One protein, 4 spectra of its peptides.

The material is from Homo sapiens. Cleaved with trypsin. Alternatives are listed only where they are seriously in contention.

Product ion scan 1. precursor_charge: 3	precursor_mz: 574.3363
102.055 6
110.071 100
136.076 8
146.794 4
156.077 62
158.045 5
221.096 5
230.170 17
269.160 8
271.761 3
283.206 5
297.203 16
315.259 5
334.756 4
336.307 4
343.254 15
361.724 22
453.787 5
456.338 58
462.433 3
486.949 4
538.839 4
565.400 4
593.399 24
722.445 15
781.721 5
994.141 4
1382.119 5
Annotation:
m/z 156.077: y1+
m/z 269.160: y2+
m/z 343.254: b1+
m/z 456.338: b2+
m/z 593.399: b3+
m/z 297.203: b3++
m/z 722.445: b4+
m/z 361.724: b4++
m/z 453.787: b6++
m/z 538.839: b8++
m/z 315.259: a1+
m/z 565.400: a3+
m/z 102.055: immonium E
m/z 110.071: immonium H
m/z 136.076: immonium Y
m/z 230.170: whole tag
Call: [TMT6plex]-ILHEIALGVNYLH
Confidence: 0.99

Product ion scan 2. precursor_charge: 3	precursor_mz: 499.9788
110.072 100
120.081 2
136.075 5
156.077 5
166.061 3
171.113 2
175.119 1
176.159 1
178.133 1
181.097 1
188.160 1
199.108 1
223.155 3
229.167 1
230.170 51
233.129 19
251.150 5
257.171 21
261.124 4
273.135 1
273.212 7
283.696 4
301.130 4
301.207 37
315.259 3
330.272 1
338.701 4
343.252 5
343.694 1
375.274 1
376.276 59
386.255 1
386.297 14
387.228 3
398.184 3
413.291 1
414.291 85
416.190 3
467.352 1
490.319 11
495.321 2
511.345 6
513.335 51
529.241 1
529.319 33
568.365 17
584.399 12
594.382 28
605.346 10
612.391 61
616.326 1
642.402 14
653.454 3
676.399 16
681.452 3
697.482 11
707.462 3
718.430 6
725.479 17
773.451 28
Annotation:
m/z 376.276: y1+
m/z 513.335: y2+
m/z 257.171: y2++
m/z 676.399: y3+
m/z 338.701: y3++
m/z 773.451: y4+
m/z 387.228: y4++
m/z 301.207: b1+
m/z 414.291: b2+
m/z 511.345: b3+
m/z 612.391: b4+
m/z 725.479: b5+
m/z 495.321: y2-H2O+
m/z 594.382: b4-H2O+
m/z 707.462: b5-H2O+
m/z 273.212: a1+
m/z 386.297: a2+
m/z 584.399: a4+
m/z 697.482: a5+
m/z 171.113: int PT-CO
m/z 181.097: int PT-H2O
m/z 199.108: int PT
m/z 233.129: int PY-CO
m/z 261.124: int PY
m/z 273.135: int YH-CO
m/z 301.130: int YH
m/z 398.184: int PYH
m/z 110.072: immonium H
m/z 136.075: immonium Y
m/z 230.170: whole tag
Call: [TMT6plex]-ALPTIPYHK[TMT6plex]
Confidence: 0.99

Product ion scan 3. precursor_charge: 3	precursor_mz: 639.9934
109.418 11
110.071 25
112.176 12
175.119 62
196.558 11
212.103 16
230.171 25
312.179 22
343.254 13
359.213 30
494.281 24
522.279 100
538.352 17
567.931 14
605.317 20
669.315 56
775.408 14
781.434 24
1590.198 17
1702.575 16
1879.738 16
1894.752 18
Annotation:
m/z 175.119: y1+
m/z 312.179: y2+
m/z 538.352: y4+
m/z 781.434: y6+
m/z 359.213: b1+
m/z 522.279: b2+
m/z 669.315: b3+
m/z 605.317: b3-CH4SO+
m/z 494.281: a2+
m/z 212.103: int PN
m/z 110.071: immonium H
m/z 230.171: whole tag
Call: [TMT6plex]-EYM[Oxidation]PNGSLNELLHR
Confidence: 0.99

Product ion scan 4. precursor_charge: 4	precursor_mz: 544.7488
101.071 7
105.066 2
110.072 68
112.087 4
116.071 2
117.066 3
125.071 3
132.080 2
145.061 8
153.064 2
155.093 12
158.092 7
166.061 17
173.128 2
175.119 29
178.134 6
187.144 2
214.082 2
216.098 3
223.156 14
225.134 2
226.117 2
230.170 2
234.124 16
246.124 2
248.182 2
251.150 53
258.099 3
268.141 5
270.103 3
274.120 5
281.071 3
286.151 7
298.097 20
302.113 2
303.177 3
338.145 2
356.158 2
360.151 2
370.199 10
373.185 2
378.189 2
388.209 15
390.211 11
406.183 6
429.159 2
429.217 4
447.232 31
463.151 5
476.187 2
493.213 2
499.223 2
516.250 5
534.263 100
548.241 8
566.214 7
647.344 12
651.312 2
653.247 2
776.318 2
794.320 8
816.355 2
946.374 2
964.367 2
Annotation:
m/z 175.119: y1+
m/z 303.177: y2+
m/z 390.211: y3+
m/z 447.232: y4+
m/z 534.263: y5+
m/z 647.344: y6+
m/z 251.150: b2+
m/z 388.209: b3+
m/z 548.241: b4+
m/z 816.355: b7+
m/z 158.092: y1-NH3+
m/z 286.151: y2-NH3+
m/z 373.185: y3-NH3+
m/z 429.217: y4-H2O+
m/z 516.250: y5-H2O+
m/z 370.199: b3-H2O+
m/z 223.156: a2+
m/z 117.066: int SG-CO
m/z 145.061: int SG
m/z 216.098: int SQ
m/z 246.124: int SW-CO
m/z 270.103: int HC[Carbamidomethyl]-CO
m/z 274.120: int SW
m/z 298.097: int HC[Carbamidomethyl]
m/z 302.113: int WD
m/z 360.151: int SGSQ
m/z 406.183: int PGNH
m/z 493.213: int PGNHS
m/z 101.071: immonium Q
m/z 110.072: immonium H
m/z 112.087: immonium R-NH3
Call: LHHC[Carbamidomethyl]PGNHSWDSTISGSQR
Confidence: 0.99

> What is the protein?
Receptor-interacting serine/threonine-protein kinase 2 (RIPK2, O43353).

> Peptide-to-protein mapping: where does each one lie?
ALPTIPYHK (9-17), EYMPNGSLNELLHR (96-109), ILHEIALGVNYLH (124-136), LHHCPGNHSWDSTISGSQR (385-403).

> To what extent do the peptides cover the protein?
10% (55 of 540 residues).